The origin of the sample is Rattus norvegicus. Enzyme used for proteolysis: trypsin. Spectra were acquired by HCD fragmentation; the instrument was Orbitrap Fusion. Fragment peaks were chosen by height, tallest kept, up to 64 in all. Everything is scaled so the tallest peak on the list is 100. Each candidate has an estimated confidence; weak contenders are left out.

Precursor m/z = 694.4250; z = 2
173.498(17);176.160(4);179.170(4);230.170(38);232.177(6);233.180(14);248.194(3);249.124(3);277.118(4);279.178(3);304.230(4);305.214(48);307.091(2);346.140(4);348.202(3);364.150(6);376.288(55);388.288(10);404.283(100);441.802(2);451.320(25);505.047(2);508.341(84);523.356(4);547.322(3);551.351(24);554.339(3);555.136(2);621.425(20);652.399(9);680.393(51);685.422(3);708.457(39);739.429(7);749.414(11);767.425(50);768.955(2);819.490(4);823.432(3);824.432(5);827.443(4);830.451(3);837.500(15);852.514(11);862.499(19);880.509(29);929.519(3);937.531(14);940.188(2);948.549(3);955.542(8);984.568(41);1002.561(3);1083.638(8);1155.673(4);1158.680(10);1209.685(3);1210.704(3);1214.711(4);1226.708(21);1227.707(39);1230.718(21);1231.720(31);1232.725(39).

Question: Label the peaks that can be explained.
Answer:
  249.124 int. FE-CO
  277.118 int. FE
  305.214 whole tag
  346.140 int. FES-H2O
  364.150 int. FES
  376.288 a(1)
  404.283 b(1)
  451.320 y(1)
  508.341 y(2)
  523.356 a(2)
  551.351 b(2)
  621.425 y(3)
  652.399 a(3)
  680.393 b(3)
  685.422 p-H2O²⁺
  708.457 y(4)
  739.429 a(4)
  749.414 b(4)-H2O
  767.425 b(4)
  819.490 y(5)-H2O
  837.500 y(5)
  852.514 a(5)
  862.499 b(5)-H2O
  880.509 b(5)
  937.531 b(6)
  984.568 y(6)

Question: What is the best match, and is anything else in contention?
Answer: [TMTpro]-VFESIGK[TMTpro], very strong, 99%

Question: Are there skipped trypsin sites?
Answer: The peptide contains none.